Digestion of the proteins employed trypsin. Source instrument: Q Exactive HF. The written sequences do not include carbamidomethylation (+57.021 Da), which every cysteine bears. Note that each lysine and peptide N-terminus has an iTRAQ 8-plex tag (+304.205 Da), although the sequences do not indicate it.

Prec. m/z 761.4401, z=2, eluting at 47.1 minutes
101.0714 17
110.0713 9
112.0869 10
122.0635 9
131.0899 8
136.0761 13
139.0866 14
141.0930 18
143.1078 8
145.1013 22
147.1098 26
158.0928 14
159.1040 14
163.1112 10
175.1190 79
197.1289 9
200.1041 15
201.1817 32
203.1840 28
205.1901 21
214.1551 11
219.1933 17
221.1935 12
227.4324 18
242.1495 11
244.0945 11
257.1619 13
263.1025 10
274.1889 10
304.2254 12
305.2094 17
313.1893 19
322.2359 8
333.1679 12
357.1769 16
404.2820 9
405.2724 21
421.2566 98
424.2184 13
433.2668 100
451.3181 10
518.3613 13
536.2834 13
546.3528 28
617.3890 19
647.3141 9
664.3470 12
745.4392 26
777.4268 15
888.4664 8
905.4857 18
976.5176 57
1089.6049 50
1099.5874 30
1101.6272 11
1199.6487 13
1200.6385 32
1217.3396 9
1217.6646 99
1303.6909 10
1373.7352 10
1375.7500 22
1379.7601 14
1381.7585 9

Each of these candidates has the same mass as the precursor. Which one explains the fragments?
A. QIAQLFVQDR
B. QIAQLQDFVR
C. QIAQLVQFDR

Candidate B: QIAQLQDFVR. A count of matched b and y ions gives 10 for A, 14 for B and 10 for C.

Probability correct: 99%
Fragment assignments: b1 433.2668, y3 421.2566, y1 175.1190, y8 976.5176, y9 1089.6049, b2 546.3528, b4 745.4392, a1 405.2724, b3 617.3890, int IAQ 313.1893, y7 905.4857, Imm-Q 101.0714, int LQD 357.1769, int AQ 200.1041, y6 777.4268, y1-NH3 158.0928, y2-NH3 257.1619, a2 518.3613, y4 536.2834, y5 664.3470, int QL 242.1495, int QD 244.0945, int QL-CO 214.1551, b7 1101.6272, Imm-R-NH3 112.0869, int DF 263.1025, y2 274.1889, y5-NH3 647.3141, y7-NH3 888.4664